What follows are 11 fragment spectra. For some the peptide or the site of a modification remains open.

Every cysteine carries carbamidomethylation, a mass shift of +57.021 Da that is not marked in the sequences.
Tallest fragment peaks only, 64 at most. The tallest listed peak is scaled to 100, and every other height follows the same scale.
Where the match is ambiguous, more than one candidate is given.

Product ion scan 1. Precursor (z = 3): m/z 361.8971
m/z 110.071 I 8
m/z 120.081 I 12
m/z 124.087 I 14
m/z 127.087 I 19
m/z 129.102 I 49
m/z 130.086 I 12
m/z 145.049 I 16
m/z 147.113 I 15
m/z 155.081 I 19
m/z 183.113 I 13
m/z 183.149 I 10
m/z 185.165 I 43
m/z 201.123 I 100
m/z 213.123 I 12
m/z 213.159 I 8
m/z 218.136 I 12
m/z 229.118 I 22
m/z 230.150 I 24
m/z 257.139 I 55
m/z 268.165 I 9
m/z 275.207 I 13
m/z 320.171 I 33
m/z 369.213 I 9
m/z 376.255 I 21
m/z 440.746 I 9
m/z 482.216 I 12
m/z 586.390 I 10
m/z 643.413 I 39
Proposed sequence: VLDIGPITKK
Confidence: high, 99%
Also possible: none
Error: -0.4 ppm
Intensity explained: 37%
Neutral mass: 1082.669 Da
Fragment matches:
| m/z | ion |
|---|---|
| 129.10 | y(1)-H2O |
| 185.17 | a(2) |
| 643.41 | y(6) |
| 376.26 | y(3) |
| 147.11 | y(1) |
| 275.21 | y(2) |
| 130.09 | y(1)-NH3 |
| 586.39 | y(5) |
| 369.21 | GPIT internal |
| 268.17 | IGP internal |
| 213.16 | b(2) |

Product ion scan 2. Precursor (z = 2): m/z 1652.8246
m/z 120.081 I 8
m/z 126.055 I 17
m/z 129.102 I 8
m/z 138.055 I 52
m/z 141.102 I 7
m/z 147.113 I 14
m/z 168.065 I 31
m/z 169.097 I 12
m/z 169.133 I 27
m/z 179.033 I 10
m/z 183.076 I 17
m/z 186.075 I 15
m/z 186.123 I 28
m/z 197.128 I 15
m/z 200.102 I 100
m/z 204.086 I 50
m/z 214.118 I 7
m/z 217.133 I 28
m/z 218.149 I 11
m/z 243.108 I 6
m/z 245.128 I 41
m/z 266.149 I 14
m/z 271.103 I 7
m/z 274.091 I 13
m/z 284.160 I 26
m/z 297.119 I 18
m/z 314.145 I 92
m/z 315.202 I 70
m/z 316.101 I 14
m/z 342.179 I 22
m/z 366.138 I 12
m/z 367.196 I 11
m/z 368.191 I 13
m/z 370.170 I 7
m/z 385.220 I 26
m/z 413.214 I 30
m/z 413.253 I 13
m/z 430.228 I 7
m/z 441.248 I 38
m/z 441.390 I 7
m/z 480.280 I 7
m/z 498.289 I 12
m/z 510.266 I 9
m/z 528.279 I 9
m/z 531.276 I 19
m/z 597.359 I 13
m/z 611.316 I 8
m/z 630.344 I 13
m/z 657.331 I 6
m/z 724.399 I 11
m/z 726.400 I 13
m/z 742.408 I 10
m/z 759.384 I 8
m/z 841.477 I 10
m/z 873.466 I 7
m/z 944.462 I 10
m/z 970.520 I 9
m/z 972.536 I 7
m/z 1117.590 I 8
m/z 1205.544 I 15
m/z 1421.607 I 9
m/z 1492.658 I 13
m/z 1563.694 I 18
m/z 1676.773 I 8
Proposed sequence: AQNVPFPVSTLVEFVIAATDCTGQEVTDPAK
Confidence: high, 99%
Also possible: none
Error: +0.4 ppm
Intensity explained: 70%
Organism: Rattus norvegicus
Neutral mass: 3303.635 Da
Fragment matches:
| m/z | ion |
|---|---|
| 200.10 | b(2) |
| 314.15 | b(3) |
| 315.20 | y(3) |
| 245.13 | PF internal |
| 441.25 | VPFP internal |
| 413.21 | b(4) |
| 186.12 | NV-CO internal |
| 217.13 | PF-CO internal |
| 169.13 | VP-CO internal |
| 385.22 | a(4) |
| 284.16 | PVS internal |
| 342.18 | QNV internal |
| 531.28 | y(5) |
| 297.12 | b(3)-NH3 |
| 1563.69 | y(15) |
| 183.08 | b(2)-NH3 |
| 197.13 | VP internal |
| 1205.54 | y(11) |
| 266.15 | PVS-H2O internal |
| 147.11 | y(1) |
| 630.34 | y(6) |
| 597.36 | PVSTLV internal |
| 1492.66 | y(14) |
| 498.29 | PVSTL internal |
| 169.10 | PA internal |
| 218.15 | y(2) |
| 944.46 | y(9) |
| 510.27 | b(5) |
| 1421.61 | y(13) |
| 528.28 | PFPVS internal |
| 129.10 | y(1)-H2O |
| 120.08 | immonium F |
| 1676.77 | y(16) |
| 759.38 | y(7) |
| 141.10 | PA-CO internal |
| 430.23 | y(4) |
| 214.12 | NV internal |
| 243.11 | QN internal |
| 657.33 | b(6) |

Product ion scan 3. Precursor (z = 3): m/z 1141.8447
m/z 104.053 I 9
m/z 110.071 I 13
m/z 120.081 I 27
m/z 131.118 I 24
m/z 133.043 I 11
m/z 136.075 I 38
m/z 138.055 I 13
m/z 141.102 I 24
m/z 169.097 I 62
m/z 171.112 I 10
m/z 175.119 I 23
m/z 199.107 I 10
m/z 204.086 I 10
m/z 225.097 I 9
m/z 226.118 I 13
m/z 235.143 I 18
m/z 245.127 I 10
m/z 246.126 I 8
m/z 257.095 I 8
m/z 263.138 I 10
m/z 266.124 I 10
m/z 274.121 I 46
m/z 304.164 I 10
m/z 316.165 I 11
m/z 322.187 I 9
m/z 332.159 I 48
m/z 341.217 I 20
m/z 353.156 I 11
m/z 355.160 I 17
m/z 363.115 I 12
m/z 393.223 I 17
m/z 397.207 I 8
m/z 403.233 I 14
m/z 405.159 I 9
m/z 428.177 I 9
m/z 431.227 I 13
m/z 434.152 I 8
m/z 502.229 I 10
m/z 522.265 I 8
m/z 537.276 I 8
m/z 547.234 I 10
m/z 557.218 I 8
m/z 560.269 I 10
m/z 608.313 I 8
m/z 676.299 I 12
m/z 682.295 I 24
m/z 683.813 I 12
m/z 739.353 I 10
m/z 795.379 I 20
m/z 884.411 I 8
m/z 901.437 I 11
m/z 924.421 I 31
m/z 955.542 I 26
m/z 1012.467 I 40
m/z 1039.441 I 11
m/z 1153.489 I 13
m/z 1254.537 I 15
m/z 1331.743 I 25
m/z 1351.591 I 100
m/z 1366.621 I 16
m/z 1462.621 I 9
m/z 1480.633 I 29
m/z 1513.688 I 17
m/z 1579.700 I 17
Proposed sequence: LCMAALSHQPQEFPAYVEPTNDEICEAFR
Confidence: fairly high, 90%
Also possible: none
Error: -7.2 ppm
Intensity explained: 83%
Organism: Rattus norvegicus
Neutral mass: 3422.512 Da
Fragment matches:
| m/z | ion |
|---|---|
| 1351.59 | y(11) |
| 169.10 | PA internal |
| 332.16 | PAY internal |
| 274.12 | b(2) |
| 1012.47 | b(9) |
| 136.08 | immonium Y |
| 924.42 | y(7) |
| 1480.63 | y(12) |
| 120.08 | immonium F |
| 141.10 | PA-CO internal |
| 682.30 | y(5) |
| 175.12 | y(1) |
| 795.38 | y(6) |
| 235.14 | YV-CO internal |
| 1579.70 | y(13) |
| 393.22 | y(3) |
| 355.16 | PQE internal |
| 1513.69 | b(13) |
| 1366.62 | b(12) |
| 1254.54 | y(10) |
| 1153.49 | y(9) |
| 226.12 | QP internal |
| 110.07 | immonium H |
| 431.23 | PAYV internal |
| 683.81 | b(12)^2 |
| 363.12 | CMA internal |
| 676.30 | y(11)^2 |
| 353.16 | SHQ internal |
| 133.04 | immonium C(cam) |
| 1039.44 | y(8) |
| 316.17 | FPA internal |
| 560.27 | PAYVE internal |
| 263.14 | YV internal |
| 266.12 | HQ internal |
| 171.11 | PT-CO internal |
| 245.13 | FP internal |
| 547.23 | b(5) |
| 199.11 | PT internal |
| 502.23 | PQEF internal |
| 428.18 | PTND internal |
| 1462.62 | y(12)-H2O |
| 104.05 | immonium M |
| 225.10 | SH internal |
| 405.16 | b(3) |
| 322.19 | y(2) |
| 557.22 | PTNDE internal |
| 884.41 | b(8) |
| 246.13 | a(2) |
| 434.15 | CMAA internal |
| 522.27 | y(4) |

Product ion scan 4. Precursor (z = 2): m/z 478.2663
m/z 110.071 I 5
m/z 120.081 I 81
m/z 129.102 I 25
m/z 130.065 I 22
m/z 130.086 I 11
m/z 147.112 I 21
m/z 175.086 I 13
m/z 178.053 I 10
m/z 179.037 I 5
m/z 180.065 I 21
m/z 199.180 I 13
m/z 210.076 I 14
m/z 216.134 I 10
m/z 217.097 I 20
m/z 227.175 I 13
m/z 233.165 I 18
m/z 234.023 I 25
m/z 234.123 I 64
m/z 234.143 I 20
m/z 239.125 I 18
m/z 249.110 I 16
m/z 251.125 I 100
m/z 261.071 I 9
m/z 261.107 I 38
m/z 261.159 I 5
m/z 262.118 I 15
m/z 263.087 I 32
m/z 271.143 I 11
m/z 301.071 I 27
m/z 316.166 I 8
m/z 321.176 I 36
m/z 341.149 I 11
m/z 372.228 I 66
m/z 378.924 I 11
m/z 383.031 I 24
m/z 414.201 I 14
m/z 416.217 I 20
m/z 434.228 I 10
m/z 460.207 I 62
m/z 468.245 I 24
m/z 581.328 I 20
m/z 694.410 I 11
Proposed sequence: NFLLFSSK
Confidence: high, 99%
Also possible: none
Error: +0.6 ppm
Intensity explained: 34%
Neutral mass: 954.518 Da
Fragment matches:
| m/z | ion |
|---|---|
| 120.08 | immonium F |
| 234.12 | a(2) |
| 321.18 | y(3) |
| 129.10 | y(1)-H2O |
| 468.25 | y(4) |
| 147.11 | y(1) |
| 581.33 | y(5) |
| 234.14 | y(2) |
| 262.12 | b(2) |
| 694.41 | y(6) |
| 130.09 | y(1)-NH3 |
| 216.13 | y(2)-H2O |

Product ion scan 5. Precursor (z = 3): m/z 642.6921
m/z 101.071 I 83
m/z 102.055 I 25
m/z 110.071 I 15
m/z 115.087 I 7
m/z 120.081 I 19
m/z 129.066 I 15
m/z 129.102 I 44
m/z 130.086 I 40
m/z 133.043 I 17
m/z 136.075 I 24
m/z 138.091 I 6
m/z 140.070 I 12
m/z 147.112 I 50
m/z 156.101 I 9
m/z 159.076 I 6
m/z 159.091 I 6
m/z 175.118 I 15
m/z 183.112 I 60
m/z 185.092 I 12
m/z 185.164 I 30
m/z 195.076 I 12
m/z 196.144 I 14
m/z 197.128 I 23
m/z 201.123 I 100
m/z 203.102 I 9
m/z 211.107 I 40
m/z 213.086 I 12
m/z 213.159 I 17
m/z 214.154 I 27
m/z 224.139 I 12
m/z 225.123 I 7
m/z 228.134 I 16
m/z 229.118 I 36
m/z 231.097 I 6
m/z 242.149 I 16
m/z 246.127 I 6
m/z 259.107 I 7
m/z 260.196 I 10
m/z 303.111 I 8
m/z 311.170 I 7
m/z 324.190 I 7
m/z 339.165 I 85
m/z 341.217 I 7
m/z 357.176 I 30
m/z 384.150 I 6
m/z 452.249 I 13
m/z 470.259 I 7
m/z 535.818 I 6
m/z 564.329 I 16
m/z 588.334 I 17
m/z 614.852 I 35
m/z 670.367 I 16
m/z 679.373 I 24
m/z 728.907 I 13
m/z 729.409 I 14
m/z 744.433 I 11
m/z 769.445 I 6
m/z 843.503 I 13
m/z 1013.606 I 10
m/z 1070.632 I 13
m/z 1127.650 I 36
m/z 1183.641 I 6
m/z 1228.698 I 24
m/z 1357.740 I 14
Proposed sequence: EVQLVETGGGLVRPGSSLK
Confidence: high, 99%
Also possible: none
Error: -1.9 ppm
Intensity explained: 74%
Organism: Rattus norvegicus
Neutral mass: 1925.054 Da
Fragment matches:
| m/z | ion |
|---|---|
| 201.12 | a(2) |
| 339.17 | b(3)-H2O |
| 101.07 | immonium Q |
| 147.11 | y(1) |
| 129.10 | y(1)-H2O |
| 211.11 | b(2)-H2O |
| 130.09 | y(1)-NH3 |
| 229.12 | b(2) |
| 1127.65 | y(12) |
| 614.85 | y(13)^2 |
| 185.16 | LV-CO internal |
| 357.18 | b(3) |
| 214.15 | QL-CO internal |
| 102.06 | a(1) |
| 1228.70 | y(13) |
| 679.37 | y(14)^2 |
| 588.33 | y(6) |
| 213.16 | LV internal |
| 670.37 | y(14)-H2O^2 |
| 242.15 | QL internal |
| 564.33 | y(12)^2 |
| 228.13 | VQ internal |
| 729.41 | y(15)^2+i |
| 1357.74 | y(14) |
| 843.50 | y(8) |
| 1070.63 | y(11) |
| 728.91 | y(15)^2 |
| 452.25 | b(4)-H2O |
| 213.09 | ET-H2O internal |
| 744.43 | y(7) |
| 260.20 | y(2) |
| 1013.61 | y(10) |
| 203.10 | ET-CO internal |
| 470.26 | b(4) |
| 341.22 | VQL internal |
| 159.08 | TG internal |
| 231.10 | ET internal |
| 535.82 | y(11)^2 |

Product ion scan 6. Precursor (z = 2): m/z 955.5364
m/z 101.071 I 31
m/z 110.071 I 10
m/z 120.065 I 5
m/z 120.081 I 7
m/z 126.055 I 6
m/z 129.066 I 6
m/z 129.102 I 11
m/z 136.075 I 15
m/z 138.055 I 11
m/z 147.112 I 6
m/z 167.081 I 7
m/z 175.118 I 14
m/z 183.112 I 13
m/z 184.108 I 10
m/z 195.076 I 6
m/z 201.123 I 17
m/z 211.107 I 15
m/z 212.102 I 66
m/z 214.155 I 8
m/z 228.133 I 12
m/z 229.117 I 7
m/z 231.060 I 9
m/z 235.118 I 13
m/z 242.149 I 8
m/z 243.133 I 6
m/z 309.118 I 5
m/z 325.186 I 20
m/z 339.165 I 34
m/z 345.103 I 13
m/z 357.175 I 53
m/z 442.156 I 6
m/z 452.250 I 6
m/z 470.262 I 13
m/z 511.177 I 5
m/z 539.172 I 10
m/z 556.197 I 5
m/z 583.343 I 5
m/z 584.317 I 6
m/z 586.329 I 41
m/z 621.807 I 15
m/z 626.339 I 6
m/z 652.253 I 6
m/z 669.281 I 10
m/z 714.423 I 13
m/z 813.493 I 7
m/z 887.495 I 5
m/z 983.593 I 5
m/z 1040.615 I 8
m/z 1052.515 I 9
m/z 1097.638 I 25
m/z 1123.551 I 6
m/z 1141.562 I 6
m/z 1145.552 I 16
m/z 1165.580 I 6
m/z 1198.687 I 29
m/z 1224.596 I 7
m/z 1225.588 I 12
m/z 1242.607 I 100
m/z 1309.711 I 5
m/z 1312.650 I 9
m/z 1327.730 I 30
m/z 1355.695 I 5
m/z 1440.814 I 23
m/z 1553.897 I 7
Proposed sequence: EVQILETGGGLVKPGGSLR
Confidence: high, 99%
Also possible: none
Error: -2.6 ppm
Intensity explained: 51%
Neutral mass: 1909.058 Da
Fragment matches:
| m/z | ion |
|---|---|
| 212.10 | PGG internal |
| 357.18 | b(3) |
| 586.33 | y(6) |
| 339.17 | b(3)-H2O |
| 101.07 | immonium Q |
| 1327.73 | y(14) |
| 1198.69 | y(13) |
| 1097.64 | y(12) |
| 1440.81 | y(15) |
| 201.12 | a(2) |
| 211.11 | b(2)-H2O |
| 175.12 | y(1) |
| 714.42 | y(7) |
| 470.26 | b(4) |
| 228.13 | GGL internal |
| 1040.62 | y(11) |
| 229.12 | b(2) |
| 1553.90 | y(16) |
| 813.49 | y(8) |
| 452.25 | b(4)-H2O |
| 1309.71 | y(14)-H2O |
| 983.59 | y(10) |
| 583.34 | b(5) |

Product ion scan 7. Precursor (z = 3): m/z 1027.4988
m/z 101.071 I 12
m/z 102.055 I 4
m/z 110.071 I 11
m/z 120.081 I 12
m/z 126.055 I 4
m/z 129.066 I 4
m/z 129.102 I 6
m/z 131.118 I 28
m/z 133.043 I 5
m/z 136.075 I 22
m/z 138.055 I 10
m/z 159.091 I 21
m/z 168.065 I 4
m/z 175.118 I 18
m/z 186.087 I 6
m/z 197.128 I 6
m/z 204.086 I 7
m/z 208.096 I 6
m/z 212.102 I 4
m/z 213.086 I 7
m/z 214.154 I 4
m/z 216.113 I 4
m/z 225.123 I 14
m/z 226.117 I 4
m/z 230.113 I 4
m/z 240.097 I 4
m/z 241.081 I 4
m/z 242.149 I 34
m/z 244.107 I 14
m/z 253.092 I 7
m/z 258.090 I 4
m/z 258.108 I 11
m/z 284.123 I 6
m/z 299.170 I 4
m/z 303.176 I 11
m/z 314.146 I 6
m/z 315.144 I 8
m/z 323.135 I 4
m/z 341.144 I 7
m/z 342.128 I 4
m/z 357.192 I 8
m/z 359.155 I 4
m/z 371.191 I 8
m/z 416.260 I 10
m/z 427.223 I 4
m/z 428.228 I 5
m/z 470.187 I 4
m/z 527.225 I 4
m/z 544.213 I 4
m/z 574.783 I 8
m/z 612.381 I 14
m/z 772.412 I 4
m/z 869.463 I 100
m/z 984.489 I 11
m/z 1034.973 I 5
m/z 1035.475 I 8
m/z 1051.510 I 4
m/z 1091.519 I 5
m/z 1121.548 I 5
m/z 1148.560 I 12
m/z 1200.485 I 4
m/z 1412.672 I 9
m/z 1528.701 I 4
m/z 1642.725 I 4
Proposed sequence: LQETAGWLLGQQLDDGSFHDPCPVIQR
Confidence: high, 99%
Also possible: none
Error: -2.5 ppm
Intensity explained: 74%
Neutral mass: 3079.475 Da
Fragment matches:
| m/z | ion |
|---|---|
| 869.46 | y(7) |
| 242.15 | b(2) |
| 159.09 | immonium W |
| 175.12 | y(1) |
| 244.11 | GW internal |
| 612.38 | y(5) |
| 225.12 | b(2)-NH3 |
| 101.07 | immonium Q |
| 120.08 | immonium F |
| 984.49 | y(8) |
| 303.18 | y(2) |
| 110.07 | immonium H |
| 258.11 | QE internal |
| 416.26 | y(3) |
| 1412.67 | y(12) |
| 371.19 | b(3) |
| 357.19 | GWL internal |
| 315.14 | AGW internal |
| 1035.48 | y(18)^2+i |
| 341.14 | QET-H2O internal |
| 213.09 | DP internal |
| 253.09 | HD internal |
| 186.09 | GQ internal |
| 314.15 | GQQ internal |
| 197.13 | PV internal |
| 133.04 | immonium C(cam) |
| 1121.55 | y(9) |
| 1091.52 | y(19)^2 |
| 428.23 | AGWL internal |
| 1034.97 | y(18)^2 |
| 299.17 | LGQ internal |
| 230.11 | TAG internal |
| 359.16 | QET internal |
| 258.09 | PC internal |
| 240.10 | QE-H2O internal |
| 212.10 | TAG-H2O internal |
| 214.15 | a(2) |
| 772.41 | y(6) |
| 129.07 | AG internal |
| 102.06 | immonium E |
| 1642.73 | y(14) |
| 216.11 | GW-CO internal |

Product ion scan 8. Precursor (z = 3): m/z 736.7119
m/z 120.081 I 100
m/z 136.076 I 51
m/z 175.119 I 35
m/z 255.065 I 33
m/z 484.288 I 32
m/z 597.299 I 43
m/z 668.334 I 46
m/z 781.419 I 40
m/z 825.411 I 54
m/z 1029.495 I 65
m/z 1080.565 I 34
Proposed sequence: RVEVPEDFGVGLEIASYTAR
Confidence: fairly high, 90%
Also possible: none
Error: -3.8 ppm
Intensity explained: 94%
Organism: Rattus norvegicus
Neutral mass: 2207.114 Da
Fragment matches:
| m/z | ion |
|---|---|
| 120.08 | b(2)-NH3^2 |
| 1029.50 | b(9) |
| 825.41 | b(7) |
| 136.08 | immonium Y |
| 668.33 | y(6) |
| 597.30 | y(5) |
| 781.42 | y(7) |
| 175.12 | y(1) |
| 1080.57 | y(10) |
| 484.29 | b(4) |

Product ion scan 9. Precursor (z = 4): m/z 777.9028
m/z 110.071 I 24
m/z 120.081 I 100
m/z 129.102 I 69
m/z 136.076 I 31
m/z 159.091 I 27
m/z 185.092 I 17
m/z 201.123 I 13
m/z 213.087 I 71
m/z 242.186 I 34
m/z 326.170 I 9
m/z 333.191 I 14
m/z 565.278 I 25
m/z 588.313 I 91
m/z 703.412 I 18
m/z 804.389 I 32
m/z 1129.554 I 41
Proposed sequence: KKEVFAPTSIFQDDFIIPDISEPGTWK
Confidence: low, 60%
Also possible: none
Neutral mass: 3107.582 Da
Fragment matches:
| m/z | ion |
|---|---|
| 120.08 | immonium F |
| 588.31 | y(5) |
| 213.09 | PD internal |
| 129.10 | b(2)^2 |
| 1129.55 | y(10) |
| 804.39 | y(7) |
| 159.09 | immonium W |
| 565.28 | y(10)^2 |
| 703.41 | b(6) |
| 185.09 | PD-CO internal |
| 333.19 | y(2) |
| 201.12 | SI internal |
| 326.17 | IPD internal |

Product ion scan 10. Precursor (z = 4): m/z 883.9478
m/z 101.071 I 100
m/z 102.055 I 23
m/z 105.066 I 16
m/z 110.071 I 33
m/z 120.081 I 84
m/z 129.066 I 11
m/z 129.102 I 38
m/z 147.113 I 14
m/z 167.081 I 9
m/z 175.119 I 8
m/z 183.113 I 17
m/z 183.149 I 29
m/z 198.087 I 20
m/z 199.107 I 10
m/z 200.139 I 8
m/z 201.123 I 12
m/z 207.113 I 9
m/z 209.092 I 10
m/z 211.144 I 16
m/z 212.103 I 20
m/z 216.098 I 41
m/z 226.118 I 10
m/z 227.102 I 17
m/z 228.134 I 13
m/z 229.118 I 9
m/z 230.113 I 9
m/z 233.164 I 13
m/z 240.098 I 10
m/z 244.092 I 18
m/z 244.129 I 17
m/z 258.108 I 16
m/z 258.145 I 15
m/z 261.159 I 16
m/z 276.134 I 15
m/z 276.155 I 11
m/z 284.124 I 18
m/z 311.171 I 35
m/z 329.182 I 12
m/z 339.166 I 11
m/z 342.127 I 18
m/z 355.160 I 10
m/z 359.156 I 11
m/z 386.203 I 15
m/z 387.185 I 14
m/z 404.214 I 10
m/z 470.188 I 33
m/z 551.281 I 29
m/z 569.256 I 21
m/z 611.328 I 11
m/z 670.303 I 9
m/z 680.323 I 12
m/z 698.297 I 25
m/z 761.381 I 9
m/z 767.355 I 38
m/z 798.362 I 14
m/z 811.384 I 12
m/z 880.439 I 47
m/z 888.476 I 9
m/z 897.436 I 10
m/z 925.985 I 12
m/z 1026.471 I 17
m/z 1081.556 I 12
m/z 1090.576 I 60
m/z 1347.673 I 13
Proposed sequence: LSQPEDQVEINTGSALFIDKEQPILSEFQEK
Confidence: high, 99%
Also possible: none
Error: +0.0 ppm
Intensity explained: 85%
Organism: Rattus norvegicus
Neutral mass: 3531.762 Da
Fragment matches:
| m/z | ion |
|---|---|
| 101.07 | immonium Q |
| 120.08 | immonium F |
| 1090.58 | y(9) |
| 880.44 | y(7) |
| 216.10 | SQ internal |
| 129.10 | y(1)-H2O |
| 767.36 | y(6) |
| 311.17 | b(3)-H2O |
| 470.19 | QPED internal |
| 183.15 | PI-CO internal |
| 551.28 | y(4) |
| 698.30 | PEDQVE internal |
| 102.06 | immonium E |
| 569.26 | PEDQV internal |
| 198.09 | SQ-H2O internal |
| 342.13 | PED internal |
| 244.09 | DQ internal |
| 244.13 | DK internal |
| 1026.47 | b(9) |
| 227.10 | PE internal |
| 183.11 | b(2)-H2O |
| 258.11 | EQ internal |
| 211.14 | PI internal |
| 261.16 | LF internal |
| 386.20 | y(3)-H2O |
| 276.13 | FQ internal |
| 258.15 | y(2)-H2O |
| 147.11 | y(1) |
| 387.19 | y(3)-NH3 |
| 798.36 | b(7) |
| 233.16 | LF-CO internal |
| 1347.67 | y(11) |
| 228.13 | QV internal |
| 1081.56 | y(19)-NH3^2 |
| 329.18 | b(3) |
| 925.99 | y(15)^2 |
| 680.32 | y(5) |
| 201.12 | b(2) |
| 276.16 | y(2) |
| 404.21 | y(3) |
| 355.16 | QPE internal |
| 226.12 | QP internal |
| 209.09 | PE-H2O internal |
| 199.11 | PE-CO internal |
| 240.10 | EQ-H2O internal |
| 897.44 | b(8) |
| 229.12 | VE internal |
| 230.11 | EQ-CO internal |
| 670.30 | b(6) |
| 200.14 | QV-CO internal |

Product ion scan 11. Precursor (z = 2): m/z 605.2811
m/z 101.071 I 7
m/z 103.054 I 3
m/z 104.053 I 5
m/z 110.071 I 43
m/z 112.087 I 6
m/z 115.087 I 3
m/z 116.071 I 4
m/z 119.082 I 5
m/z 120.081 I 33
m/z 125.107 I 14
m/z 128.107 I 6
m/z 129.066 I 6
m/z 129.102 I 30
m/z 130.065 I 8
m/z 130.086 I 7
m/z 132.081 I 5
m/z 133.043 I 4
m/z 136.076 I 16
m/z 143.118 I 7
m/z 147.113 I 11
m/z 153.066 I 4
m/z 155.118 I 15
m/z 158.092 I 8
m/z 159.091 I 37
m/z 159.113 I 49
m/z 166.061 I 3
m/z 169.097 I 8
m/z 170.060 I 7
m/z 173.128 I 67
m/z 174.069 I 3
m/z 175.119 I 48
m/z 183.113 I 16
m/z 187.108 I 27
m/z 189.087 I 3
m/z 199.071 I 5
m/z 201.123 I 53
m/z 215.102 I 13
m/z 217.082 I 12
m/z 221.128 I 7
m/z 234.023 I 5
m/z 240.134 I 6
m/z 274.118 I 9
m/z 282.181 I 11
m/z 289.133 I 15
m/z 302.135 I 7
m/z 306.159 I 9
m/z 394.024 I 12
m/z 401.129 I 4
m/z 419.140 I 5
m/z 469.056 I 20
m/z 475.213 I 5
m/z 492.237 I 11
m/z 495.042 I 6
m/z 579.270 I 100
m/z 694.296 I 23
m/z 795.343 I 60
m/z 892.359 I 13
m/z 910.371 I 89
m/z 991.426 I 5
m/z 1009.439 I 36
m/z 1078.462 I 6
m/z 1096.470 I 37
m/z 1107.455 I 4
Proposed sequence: LSVDTDSWMR
Confidence: high, 99%
Also possible: none
Error: -1.6 ppm
Intensity explained: 72%
Neutral mass: 1208.548 Da
Fragment matches:
| m/z | ion |
|---|---|
| 579.27 | y(4) |
| 910.37 | y(7) |
| 173.13 | a(2) |
| 795.34 | y(6) |
| 201.12 | b(2) |
| 159.11 | SV-CO internal |
| 175.12 | y(1) |
| 1096.47 | y(9) |
| 159.09 | immonium W |
| 1009.44 | y(8) |
| 187.11 | SV internal |
| 694.30 | y(5) |
| 183.11 | b(2)-H2O |
| 289.13 | y(2)-NH3 |
| 215.10 | VD internal |
| 892.36 | y(7)-H2O |
| 217.08 | DT internal |
| 492.24 | y(3) |
| 282.18 | b(3)-H2O |
| 274.12 | SW internal |
| 306.16 | y(2) |
| 169.10 | SV-H2O internal |
| 158.09 | y(1)-NH3 |
| 302.14 | SVD internal |
| 1078.46 | y(9)-H2O |
| 112.09 | immonium R-NH3 |
| 475.21 | y(3)-NH3 |
| 199.07 | DT-H2O internal |
| 991.43 | y(8)-H2O |
| 104.05 | immonium M |
| 419.14 | DTDS internal |
| 189.09 | DT-CO internal |

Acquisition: Origin (species): Rattus norvegicus. The study defines the protein composition of scent marks deposited by female rats and compares it with voided urine and clitoral gland extracts to identify the tissue origin of scent proteins. Samples come from Brown Norway and Wistar Han laboratory females and from wild-caught females, and were analysed by label-free quantitative proteomics. The sample was digested using trypsin.